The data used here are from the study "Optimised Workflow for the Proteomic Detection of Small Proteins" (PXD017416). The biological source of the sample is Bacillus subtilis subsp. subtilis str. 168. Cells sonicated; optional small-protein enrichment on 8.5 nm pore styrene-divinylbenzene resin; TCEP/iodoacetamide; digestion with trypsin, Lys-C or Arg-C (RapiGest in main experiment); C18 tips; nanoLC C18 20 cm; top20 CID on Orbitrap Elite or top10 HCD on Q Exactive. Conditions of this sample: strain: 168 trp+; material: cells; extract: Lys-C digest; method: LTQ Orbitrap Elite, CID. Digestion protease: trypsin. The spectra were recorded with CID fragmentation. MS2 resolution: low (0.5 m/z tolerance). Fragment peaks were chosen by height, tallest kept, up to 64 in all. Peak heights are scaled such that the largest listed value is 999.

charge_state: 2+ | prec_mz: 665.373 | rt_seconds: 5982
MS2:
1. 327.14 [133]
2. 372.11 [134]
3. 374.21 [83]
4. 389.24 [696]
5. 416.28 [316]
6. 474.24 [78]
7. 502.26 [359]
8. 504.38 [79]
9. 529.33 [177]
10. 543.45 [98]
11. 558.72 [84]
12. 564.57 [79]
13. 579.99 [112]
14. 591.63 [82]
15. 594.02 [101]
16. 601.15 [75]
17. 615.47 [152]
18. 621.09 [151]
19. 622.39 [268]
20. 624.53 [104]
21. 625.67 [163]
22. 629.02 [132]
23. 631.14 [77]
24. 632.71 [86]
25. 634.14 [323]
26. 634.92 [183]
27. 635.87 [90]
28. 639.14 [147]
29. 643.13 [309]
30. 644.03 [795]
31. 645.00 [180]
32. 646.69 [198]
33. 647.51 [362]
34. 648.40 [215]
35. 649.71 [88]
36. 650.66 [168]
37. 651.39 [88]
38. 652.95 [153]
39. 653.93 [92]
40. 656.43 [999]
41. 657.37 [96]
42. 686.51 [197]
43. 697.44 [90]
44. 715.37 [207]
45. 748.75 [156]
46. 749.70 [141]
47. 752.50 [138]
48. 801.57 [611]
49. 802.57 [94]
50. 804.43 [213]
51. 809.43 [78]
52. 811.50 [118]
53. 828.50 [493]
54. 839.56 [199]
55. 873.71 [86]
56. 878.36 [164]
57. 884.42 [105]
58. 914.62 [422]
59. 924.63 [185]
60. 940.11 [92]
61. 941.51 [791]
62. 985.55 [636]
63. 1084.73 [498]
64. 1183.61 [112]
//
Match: [+57.0215]-TSVAIDAILNQK
Confidence: 70%
Neutral mass: 1328.731 Da
Interpreted peaks: 656.43 precursor-H2O++, 941.51 b9, 389.24 y3, 985.55 y9, 801.57 y7, 1084.73 y10, 828.50 b8, 914.62 y8, 502.26 y4, 416.28 b4, 715.37 b7, 686.51 y6, 529.33 b5, 615.47 y5, 372.11 y3-NH3, 327.14 b3-H2O, 1183.61 b11, 802.57 y7 M+1, 697.44 b7-H2O